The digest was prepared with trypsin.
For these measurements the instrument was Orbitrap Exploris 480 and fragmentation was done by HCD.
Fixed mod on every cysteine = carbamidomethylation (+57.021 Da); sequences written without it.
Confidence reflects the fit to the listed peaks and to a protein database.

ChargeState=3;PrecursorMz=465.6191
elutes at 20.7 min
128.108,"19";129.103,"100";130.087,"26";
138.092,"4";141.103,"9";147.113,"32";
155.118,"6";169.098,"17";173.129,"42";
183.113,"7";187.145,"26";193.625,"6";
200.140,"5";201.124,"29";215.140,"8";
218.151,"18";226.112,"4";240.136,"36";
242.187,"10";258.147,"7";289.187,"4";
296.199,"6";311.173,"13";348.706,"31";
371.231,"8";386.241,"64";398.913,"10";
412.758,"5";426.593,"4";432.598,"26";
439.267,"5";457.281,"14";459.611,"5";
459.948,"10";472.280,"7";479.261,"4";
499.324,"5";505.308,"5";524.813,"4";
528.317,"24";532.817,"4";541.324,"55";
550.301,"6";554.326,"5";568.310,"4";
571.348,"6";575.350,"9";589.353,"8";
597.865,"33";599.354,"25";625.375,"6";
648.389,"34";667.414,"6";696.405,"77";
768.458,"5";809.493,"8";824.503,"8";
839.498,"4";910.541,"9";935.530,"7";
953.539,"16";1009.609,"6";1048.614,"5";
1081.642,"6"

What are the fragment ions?
y1 +K (147.113); y2 +A (218.151); y3 +A (289.187); y4 +P (386.241); y4²⁺ (193.625); y5 +A (457.281); y6 +A (528.317); y7 +A (599.354); y8 +P (696.405); y8²⁺ (348.706); y9 +K (824.503); y9²⁺ (412.758); y10 +E (953.539); y11 +K (1081.642); y11²⁺ (541.324); y12²⁺ +I (597.865); y12³⁺ (398.913); y13²⁺ +T (648.389); y13³⁺ (432.598); b2 +VT (201.124); b5 +IKE (571.348); b10 (1009.609); b10²⁺ (505.308); b12²⁺ +PA (589.353); y1-H2O (129.103); y1-NH3 (130.087); y2-H2O (200.140); y10-H2O (935.530); b2-H2O (183.113); b3-H2O (296.199); b5-NH3 (554.326); a2 (173.129); p-H2O³⁺ (459.611); p-NH3³⁺ (459.948); internal-PA-CO (141.103); internal-PA (169.098); internal-TI-CO (187.145); internal-TI (215.140); internal-PAA (240.136); internal-IK (242.187); internal-KE (258.147); internal-PAAA (311.173); internal-IKE (371.231); internal-TIKE (472.280); internal-PAAAPA (479.261); internal-IKEK (499.324)

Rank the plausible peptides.
VTIKEKPAAAPAAK
Reliability: almost certain